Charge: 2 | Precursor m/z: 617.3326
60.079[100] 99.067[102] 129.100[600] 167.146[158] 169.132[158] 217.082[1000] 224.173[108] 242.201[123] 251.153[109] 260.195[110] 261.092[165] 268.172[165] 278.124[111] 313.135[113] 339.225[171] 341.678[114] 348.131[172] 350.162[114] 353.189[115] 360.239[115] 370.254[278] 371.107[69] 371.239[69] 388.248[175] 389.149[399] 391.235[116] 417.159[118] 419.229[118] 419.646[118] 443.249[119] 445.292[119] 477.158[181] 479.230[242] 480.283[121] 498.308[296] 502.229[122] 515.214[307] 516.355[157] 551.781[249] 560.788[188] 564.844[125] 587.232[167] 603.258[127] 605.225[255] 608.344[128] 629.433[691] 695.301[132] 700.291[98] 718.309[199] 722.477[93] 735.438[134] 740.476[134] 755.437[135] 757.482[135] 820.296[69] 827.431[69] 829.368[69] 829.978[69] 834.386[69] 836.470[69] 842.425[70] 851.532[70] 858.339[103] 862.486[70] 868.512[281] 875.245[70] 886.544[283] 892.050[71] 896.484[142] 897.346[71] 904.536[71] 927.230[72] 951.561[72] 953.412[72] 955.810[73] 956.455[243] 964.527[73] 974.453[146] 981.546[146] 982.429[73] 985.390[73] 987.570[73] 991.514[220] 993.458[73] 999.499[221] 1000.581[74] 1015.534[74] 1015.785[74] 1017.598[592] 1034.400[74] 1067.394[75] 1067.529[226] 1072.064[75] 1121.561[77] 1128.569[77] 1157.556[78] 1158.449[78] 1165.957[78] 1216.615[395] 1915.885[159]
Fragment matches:
b2: 217.08
y2: 260.20
y3: 388.25
int. MEQ: 389.15
b4: 477.16
b8-NH3²⁺: 479.23
int. MEQL: 502.23
y4: 516.36
b9²⁺: 551.78
b5: 605.23
y5: 629.43
b6-H2O: 700.29
b6: 718.31
y6-NH3: 740.48
y6: 757.48
b7-NH3: 829.37
y7-H2O: 868.51
y7: 886.54
b8-H2O: 956.46
b8: 974.45
Proposed sequence: SEMEQLKQKL [98%]
Chemical formula: C52H92N14O18S | Intensity explained: 33% | Bond coverage: 8 of 9 | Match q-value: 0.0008 | Source protein: SHC SH2 domain-binding protein 1 (SHCBP1, Q8NEM2) | Position in protein: 290-299 | Organism: Homo sapiens | Order taken from the database: S1-E2

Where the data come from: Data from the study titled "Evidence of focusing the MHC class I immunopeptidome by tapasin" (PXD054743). The sample was taken from Homo sapiens. The study asks whether the peptide-editing chaperone tapasin focuses the MHC class I peptide repertoire toward high-affinity ligands. MHC class I peptides were eluted from 721.220 cells engineered to express tapasin and one of three closely related allomorphs: HLA-B*44:02 (tapasin dependent), HLA-B*44:05 (tapasin independent) or HLA-B*44:05 W147A (tapasin dependent). The peptides of each line were fractionated into pools and analysed by mass spectrometry. The sample: strain: LCL 721.220; material: B-lymphoblast cell line; genotype: HLA-B*44:05 with tapasin; extract: MHC class I immunoaffinity purified peptides, acid eluted; fraction: 4. No protease was added before measurement. These spectra were measured on TripleTOF 5600.